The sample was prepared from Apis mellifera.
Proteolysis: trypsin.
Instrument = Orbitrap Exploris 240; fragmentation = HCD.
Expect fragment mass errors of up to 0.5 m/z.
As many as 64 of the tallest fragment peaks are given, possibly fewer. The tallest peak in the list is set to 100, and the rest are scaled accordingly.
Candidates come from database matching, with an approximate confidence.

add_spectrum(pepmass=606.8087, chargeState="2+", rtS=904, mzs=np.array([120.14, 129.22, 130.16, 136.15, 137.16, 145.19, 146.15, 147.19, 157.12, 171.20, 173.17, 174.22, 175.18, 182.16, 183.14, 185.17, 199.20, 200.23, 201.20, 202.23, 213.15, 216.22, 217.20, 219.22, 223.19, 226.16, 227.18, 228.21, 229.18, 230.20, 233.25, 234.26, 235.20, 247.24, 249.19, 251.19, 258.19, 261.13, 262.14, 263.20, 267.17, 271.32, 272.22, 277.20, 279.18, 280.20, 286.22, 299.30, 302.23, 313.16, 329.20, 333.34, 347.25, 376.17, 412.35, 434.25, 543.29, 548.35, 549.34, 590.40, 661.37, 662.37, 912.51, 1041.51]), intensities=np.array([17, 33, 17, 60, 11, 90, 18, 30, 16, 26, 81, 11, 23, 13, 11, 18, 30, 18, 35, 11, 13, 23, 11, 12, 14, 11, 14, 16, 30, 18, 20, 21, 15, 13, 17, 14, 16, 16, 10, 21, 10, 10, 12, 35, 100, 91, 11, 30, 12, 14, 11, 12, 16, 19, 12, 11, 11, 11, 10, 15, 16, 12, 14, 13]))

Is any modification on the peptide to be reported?
None.

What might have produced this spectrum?
TAESYLNTSVK (secure, 99%)

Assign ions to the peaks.
a(2)	145.19
b(2)	173.17
imm(Y)	136.15
y(1)-H2O	129.22
y(1)	147.19
y(2)-NH3	229.18
y(2)-H2O	228.21
y(6)	661.37
y(3)	333.34
b(3)	302.23
y(4)	434.25
y(5)	548.35